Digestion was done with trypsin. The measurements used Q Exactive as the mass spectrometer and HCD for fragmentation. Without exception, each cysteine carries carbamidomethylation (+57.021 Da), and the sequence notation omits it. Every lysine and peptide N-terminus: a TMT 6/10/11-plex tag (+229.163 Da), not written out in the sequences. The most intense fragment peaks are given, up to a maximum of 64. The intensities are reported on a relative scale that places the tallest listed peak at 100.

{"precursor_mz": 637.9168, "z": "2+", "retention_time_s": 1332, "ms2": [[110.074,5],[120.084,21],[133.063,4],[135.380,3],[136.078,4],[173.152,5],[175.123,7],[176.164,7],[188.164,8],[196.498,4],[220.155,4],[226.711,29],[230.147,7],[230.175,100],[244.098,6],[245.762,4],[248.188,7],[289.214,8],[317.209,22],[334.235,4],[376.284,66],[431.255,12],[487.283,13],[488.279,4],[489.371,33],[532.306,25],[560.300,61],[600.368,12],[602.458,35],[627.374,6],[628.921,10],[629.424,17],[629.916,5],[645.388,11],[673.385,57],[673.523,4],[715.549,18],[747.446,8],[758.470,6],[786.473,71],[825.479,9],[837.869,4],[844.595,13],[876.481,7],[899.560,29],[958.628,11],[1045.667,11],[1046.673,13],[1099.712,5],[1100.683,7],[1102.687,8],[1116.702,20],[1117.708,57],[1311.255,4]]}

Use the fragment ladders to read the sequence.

The precursor's neutral mass is 1273.819 Da, given m/z 637.9168 and charge 2+.

In the y series, reading runs from the C-terminus and begins at water plus a proton (19.018):
y1 376.284: +357.266 = K(+229.16)
y2 489.371: +113.087 = L/I
y3 602.458: +113.087 = L/I
y4 715.549: +113.091 = L/I
y5 844.595: +129.046 = E
y6 958.628: +114.033 = N
Taking the last y ion from MH+ leaves 316.20 = S with the terminal +229.16

Take a proton (1.007) as the start and read the b series from the N-terminus:
b1 317.209: +316.202 = S with the terminal +229.16
b2 431.255: +114.046 = N
b3 560.300: +129.045 = E
b4 673.385: +113.085 = L/I
b5 786.473: +113.088 = L/I
b6 899.560: +113.087 = L/I
From the end of the b ladder to the whole peptide (MH+, less water): 357.26 = K(+229.16)

Peptide: SNEILIK | calculated mass: 1273.801 Da. These steps cannot tell L from I.

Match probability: 0.99
Assignments:
| m/z | ion |
|---|---|
| 230.175 | intact tag |
| 786.473 | b5 |
| 376.284 | y1 |
| 560.300 | b3 |
| 673.385 | b4 |
| 602.458 | y3 |
| 489.371 | y2 |
| 899.560 | b6 |
| 532.306 | a3 |
| 317.209 | b1 |
| 715.549 | y4 |
| 844.595 | y5 |
| 431.255 | b2 |
| 645.388 | a4 |
| 958.628 | y6 |
| 628.921 | parent-H2O++ |
| 289.214 | a1 |
| 758.470 | a5 |
| 244.098 | int NE |